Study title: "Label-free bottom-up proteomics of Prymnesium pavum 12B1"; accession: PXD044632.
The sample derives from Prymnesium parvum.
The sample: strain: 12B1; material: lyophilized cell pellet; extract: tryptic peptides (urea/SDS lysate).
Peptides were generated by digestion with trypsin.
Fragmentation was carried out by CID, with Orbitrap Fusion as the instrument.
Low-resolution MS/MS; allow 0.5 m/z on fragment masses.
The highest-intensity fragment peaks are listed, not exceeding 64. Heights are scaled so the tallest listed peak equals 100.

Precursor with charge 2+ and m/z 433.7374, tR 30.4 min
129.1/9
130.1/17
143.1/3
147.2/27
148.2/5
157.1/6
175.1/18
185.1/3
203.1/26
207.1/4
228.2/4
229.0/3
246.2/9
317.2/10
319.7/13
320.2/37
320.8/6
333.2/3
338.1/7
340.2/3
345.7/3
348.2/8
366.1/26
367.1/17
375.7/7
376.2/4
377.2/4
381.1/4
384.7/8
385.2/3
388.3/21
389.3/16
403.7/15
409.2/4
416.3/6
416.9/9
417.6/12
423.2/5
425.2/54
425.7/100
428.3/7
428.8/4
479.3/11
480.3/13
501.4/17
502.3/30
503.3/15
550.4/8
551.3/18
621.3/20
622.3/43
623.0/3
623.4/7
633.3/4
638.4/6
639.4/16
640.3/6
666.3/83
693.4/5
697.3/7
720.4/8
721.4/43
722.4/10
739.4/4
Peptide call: [Acetyl]-GEHLAAVK
Match confidence: confident
Other possibilities: none
Intensity explained: 29%
Cleavages seen: 6 of 7
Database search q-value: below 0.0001
Protein: Cyclic nucleotide-binding domain-containing protein (AB1Y20_006980, A0AB34J013)
Species: Prymnesium parvum
Precursor neutral mass: 865.460 Da
Order not shown by the fragments: G1-E2
Ions assigned: 129.1 (y(1)-H2O); 130.1 (y(1)-NH3); 147.2 (y(1)); 228.2 (y(2)-H2O); 246.2 (y(2)); 317.2 (y(3)); 319.7 (y(6) 2+); 338.1 (a(3)); 348.2 (b(3)-H2O); 366.1 (b(3)); 388.3 (y(4)); 425.2 (p-H2O 2+); 479.3 (b(4)); 501.4 (y(5)); 550.4 (b(5)); 621.3 (b(6)); 638.4 (y(6)); 720.4 (b(7))